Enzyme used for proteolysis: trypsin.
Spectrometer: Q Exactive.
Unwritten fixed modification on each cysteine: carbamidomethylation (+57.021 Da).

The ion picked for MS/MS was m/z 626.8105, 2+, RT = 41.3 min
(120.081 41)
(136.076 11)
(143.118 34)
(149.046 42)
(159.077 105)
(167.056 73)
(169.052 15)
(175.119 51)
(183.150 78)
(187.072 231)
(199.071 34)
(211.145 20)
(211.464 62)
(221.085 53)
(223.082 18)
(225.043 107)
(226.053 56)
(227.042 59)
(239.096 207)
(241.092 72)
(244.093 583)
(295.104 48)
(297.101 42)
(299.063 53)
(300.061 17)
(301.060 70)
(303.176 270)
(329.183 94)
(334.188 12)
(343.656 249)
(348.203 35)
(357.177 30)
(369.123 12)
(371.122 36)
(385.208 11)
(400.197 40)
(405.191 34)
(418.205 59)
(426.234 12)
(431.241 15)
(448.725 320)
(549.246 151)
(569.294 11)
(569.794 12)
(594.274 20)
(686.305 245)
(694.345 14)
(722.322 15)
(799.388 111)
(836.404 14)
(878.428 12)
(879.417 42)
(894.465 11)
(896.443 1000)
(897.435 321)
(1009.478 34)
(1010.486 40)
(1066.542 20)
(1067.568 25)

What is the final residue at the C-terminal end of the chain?
R (arginine).

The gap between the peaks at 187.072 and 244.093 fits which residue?
The gap is 57.021, which matches glycine (G), residue mass 57.021.

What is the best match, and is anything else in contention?
DAGLPLHMDGAR 0.99

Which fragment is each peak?
y8: 896.443
b3: 244.093
y8++: 448.725
y3: 303.176
y6++: 343.656
y6: 686.305
b2: 187.072
y5: 549.246
y7: 799.388
a2: 159.077
a4: 329.183
int LP-CO: 183.150
y4: 418.205
y1: 175.119
y8-NH3: 879.417
y7++: 400.197
int PLH: 348.203
b4: 357.177
y10: 1066.542
int LP: 211.145
int PLHMD: 594.274
y8-H2O: 878.428
y11++ iso1: 569.794
y11++: 569.294

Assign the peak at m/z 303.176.
m/z 303.176 is y3: the last 3 residues (GAR), charge 1+.

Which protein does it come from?
L-threonine aldolase (BruAb2_0052, Q57A31), residues 163 to 174.

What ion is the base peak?
The peak at m/z 896.443 is the ion y8, which here means the last 8 residues (PLHMDGAR), charge 1+.

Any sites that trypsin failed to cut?
Zero.